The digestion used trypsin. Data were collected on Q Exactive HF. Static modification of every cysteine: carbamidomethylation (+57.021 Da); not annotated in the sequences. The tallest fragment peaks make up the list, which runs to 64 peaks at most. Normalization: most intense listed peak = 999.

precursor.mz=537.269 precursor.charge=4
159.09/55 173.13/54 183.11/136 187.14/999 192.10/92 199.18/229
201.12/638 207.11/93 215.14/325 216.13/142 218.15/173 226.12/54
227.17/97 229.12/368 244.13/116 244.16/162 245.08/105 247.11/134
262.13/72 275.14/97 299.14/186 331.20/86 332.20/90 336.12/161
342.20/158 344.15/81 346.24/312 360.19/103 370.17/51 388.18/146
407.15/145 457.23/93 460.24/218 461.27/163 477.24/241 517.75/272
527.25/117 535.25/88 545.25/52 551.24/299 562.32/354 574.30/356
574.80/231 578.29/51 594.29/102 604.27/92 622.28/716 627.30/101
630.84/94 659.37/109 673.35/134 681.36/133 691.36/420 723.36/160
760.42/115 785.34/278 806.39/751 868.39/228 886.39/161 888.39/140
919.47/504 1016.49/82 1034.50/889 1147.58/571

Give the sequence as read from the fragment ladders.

Precursor record: m/z 537.269 | charge 4+ | neutral mass 2145.047 Da.

y ladder (C-terminus first), start = water + proton (19.018):
y2 218.15: +199.13 = maybe A + K; order not shown
y3 346.24: +128.09 = K
y4 461.27: +115.03 = D
y5 562.32: +101.05 = T
y6 691.36: +129.04 = E
y7 806.39: +115.03 = D
y8 919.47: +113.08 = L/I
y9 1034.50: +115.03 = D
y10 1147.58: +113.08 = L/I
Going from the last y ion to the whole peptide (MH+): 998.47 = residues not identified by this step

b series, read from the N-terminus, starting from a proton (1.007):
b2 216.13: +215.12 = maybe K + S; order not shown
b4 388.18: +172.05 = maybe D + G; order not shown
b5 551.24: +163.06 = Y
b6 622.28: +71.04 = A
b7 785.34: +163.06 = Y
b8 886.39: +101.05 = T

Given the precursor mass, the b ion at 886.39 and the y ion at 1147.58 break bonds that are 113.09 apart: L/I

Sequence with mass gaps: {215.12}{172.05}YAYTLLDLDETDK{199.13}. I and L are not distinguished.

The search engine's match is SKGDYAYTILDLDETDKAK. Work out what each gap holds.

215.12 = SK (calculated 215.127)
172.05 = GD (calculated 172.048)
199.13 = AK (calculated 199.132)
Calculated mass 2145.048 Da; observed 2145.047 Da.

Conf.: 99%
Explained peaks: y2 (218.15), y3 (346.24), y4 (461.27), y5 (562.32), y6 (691.36), y7 (806.39), y8 (919.47), y8++ (460.24), y9 (1034.50), y9++ (517.75), y10 (1147.58), y10++ (574.30), y11++ (630.84), y12++ (681.36), b2 (216.13), b4 (388.18), b5 (551.24), b6 (622.28), b7 (785.34), b8 (886.39), y2-NH3 (201.12), y6-H2O (673.35), y9-H2O (1016.49), b4-H2O (370.17), b6-H2O (604.27), b8-H2O (868.39), a6 (594.29), internal TI-CO (187.14), internal IL-CO (199.18), internal TI (215.14), internal IL (227.17), internal LD (229.12), internal DK (244.13), internal DE (245.08), internal GDY (336.12), internal ILD (342.20), internal DLD (344.15), internal GDYA (407.15), internal LDLD (457.23)